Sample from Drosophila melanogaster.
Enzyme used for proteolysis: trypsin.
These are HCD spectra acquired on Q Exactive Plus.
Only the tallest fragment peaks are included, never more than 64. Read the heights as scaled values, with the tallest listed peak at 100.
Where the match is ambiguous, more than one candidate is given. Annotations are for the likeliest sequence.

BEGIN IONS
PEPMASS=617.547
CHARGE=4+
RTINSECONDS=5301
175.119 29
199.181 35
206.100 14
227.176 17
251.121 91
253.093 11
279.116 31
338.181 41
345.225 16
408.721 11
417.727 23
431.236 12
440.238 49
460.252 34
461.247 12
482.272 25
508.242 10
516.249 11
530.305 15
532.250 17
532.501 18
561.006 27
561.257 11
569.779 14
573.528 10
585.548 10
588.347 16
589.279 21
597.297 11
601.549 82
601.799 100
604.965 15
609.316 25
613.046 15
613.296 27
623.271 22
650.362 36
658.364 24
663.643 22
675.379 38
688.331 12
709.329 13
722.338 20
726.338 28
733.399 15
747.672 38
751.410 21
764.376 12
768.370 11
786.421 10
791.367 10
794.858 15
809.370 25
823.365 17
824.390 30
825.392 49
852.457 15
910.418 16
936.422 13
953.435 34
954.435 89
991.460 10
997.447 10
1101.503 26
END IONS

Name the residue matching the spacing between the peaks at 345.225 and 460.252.
Gap 115.027: aspartate (D), residue mass 115.027.

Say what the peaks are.
175.119 (y1 +R), 345.225 (y3 +AV), 460.252 (y4 +D), 588.347 (y5 +K), 675.379 (y6 +S), 440.238 (y8^2 +GF), 569.779 (y11^2 +GSD), 663.643 (y18^3), 709.329 (y19^3 +H), 532.250 (y19^4), 747.672 (y20^3 +D), 561.006 (y20^4), 589.279 (y21^4 +L), 227.176 (b2 +IL), 794.858 (b14^2), 823.365 (b15^2 +G), 431.236 (y8-18^2), 791.367 (y15-17^2), 461.247 (b4-18), 199.181 (a2), 601.549 (precursor-64^4), 613.046 (precursor-18^4), 613.296 (precursor-17^4), 532.501 (y19^4 M+1), 561.257 (y20^4 M+1), 601.799 (precursor-64^4 M+1)

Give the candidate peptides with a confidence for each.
{"ILDHSM(ox)RDVM(ox)VGSDGFSKDAVR": "near certain"}